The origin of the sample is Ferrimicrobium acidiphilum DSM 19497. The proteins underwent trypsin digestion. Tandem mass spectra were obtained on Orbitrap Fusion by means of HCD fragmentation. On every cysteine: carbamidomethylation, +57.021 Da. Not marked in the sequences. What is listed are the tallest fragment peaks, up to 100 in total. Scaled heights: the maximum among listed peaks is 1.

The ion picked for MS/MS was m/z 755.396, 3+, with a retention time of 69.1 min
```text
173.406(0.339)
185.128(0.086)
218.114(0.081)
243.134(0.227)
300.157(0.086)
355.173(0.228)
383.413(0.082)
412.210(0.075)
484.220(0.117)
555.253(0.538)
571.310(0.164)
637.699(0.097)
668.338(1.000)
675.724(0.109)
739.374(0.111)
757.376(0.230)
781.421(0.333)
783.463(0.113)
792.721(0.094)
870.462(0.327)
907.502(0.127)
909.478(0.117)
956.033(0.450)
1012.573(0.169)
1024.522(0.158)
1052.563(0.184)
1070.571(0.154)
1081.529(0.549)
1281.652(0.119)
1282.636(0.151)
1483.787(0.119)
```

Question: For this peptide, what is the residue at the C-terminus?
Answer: Glutamine (Q).

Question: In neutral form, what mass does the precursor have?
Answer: It is 2263.166 Da, since (m/z − 1.00728) × 3 gives that value.

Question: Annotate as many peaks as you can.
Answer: y6 at 668.338, y10 at 1081.529, y5 at 555.253, y7 at 781.421, b9 at 870.462, b8 at 757.376, y3 at 355.173, Q[Deamidated]L internal at 243.134, b11-H2O at 1052.563, b6 at 571.310, y9 at 1024.522, b11 at 1070.571, y12 at 1281.652, b15 at 1483.787, y4 at 484.220, y8 at 909.478, b8-H2O at 739.374, b2 at 185.128, IGQ[Deamidated] internal at 300.157, y2 at 218.114

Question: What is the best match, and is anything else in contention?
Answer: LAESGIGQ[Deamidated]LLSLGDQILAEHAQ, strong, 95%

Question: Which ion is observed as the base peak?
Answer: m/z 668.338 is due to y6, that is, the last 6 residues (LAEHAQ), charge 1+.

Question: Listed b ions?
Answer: b2, b6, b8, b9, b11 and b15.

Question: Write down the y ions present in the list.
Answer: y2, y3, y4, y5, y6, y7, y8, y9, y10 and y12.